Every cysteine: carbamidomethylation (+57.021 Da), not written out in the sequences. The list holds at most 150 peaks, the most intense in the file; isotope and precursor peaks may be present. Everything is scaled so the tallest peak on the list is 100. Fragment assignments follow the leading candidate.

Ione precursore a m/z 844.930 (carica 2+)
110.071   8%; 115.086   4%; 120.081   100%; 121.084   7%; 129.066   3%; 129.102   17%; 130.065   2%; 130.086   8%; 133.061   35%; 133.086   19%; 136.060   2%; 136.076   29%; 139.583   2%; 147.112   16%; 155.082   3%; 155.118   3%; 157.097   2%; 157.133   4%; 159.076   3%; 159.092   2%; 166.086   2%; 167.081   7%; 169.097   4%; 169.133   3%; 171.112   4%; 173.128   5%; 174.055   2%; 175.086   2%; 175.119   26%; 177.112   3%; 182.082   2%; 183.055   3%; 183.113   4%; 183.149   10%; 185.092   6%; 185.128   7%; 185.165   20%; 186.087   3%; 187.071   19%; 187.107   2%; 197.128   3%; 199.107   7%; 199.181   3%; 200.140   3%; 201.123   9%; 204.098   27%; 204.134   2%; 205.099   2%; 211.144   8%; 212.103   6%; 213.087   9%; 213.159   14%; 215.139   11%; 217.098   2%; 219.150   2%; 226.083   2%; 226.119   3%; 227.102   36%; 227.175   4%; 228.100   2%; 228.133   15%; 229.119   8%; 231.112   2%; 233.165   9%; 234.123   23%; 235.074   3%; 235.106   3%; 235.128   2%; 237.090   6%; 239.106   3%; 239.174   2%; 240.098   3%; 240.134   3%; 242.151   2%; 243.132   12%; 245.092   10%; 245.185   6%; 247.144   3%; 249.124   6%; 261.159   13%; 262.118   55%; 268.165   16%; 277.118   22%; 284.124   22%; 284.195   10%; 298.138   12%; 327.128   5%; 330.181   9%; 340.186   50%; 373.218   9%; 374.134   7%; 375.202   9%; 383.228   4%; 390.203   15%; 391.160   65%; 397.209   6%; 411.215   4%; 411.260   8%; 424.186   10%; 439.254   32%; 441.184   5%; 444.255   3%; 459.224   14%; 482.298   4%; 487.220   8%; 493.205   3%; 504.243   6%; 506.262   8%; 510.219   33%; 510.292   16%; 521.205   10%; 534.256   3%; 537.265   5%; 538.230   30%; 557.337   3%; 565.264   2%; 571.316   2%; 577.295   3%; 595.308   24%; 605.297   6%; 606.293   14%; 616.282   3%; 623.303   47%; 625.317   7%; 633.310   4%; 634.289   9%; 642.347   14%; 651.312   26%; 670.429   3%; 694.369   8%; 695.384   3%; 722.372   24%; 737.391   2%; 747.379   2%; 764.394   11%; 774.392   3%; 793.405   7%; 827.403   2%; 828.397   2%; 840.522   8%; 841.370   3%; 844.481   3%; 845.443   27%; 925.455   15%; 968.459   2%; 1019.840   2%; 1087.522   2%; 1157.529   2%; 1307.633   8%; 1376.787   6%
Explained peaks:
133.061: y1
204.098: y2
642.347: y6
828.397: y8
925.455: y9
262.118: b2
391.160: b3
538.230: b4
651.312: b5
764.394: b6
186.087: y2-H2O
187.071: y2-NH3
625.317: y6-NH3
245.092: b2-NH3
374.134: b3-NH3
521.205: b4-NH3
633.310: b5-H2O
634.289: b5-NH3
747.379: b6-NH3
234.123: a2
284.124: PDA internal
284.195: LVA internal
298.138: APE internal
340.186: PEL internal
390.203: EFL internal
397.209: IPDA internal
424.186: FEF internal
439.254: LIPD internal
510.219: PDAPE internal
510.292: PELVA internal
623.303: PDAPEL internal
120.081: immonium F
121.084: immonium F M+1
205.099: y2 M+1
235.128: a2 M+1
What it could be:
1) NFEFLIPDAPELVAN, firm, 98%
PTMs: none
Chemical formula: C79H117N17O24
Calculated mass: 1687.8457 Da
Share of listed intensity explained: 49%
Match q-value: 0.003

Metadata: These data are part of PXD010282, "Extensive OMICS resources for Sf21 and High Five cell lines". The study's record names Spodoptera frugiperda and Trichoplusia ni. The sample was digested using trypsin. The peak lists were processed by MaxQuant, which moves fragments of known charge to their 1+ m/z.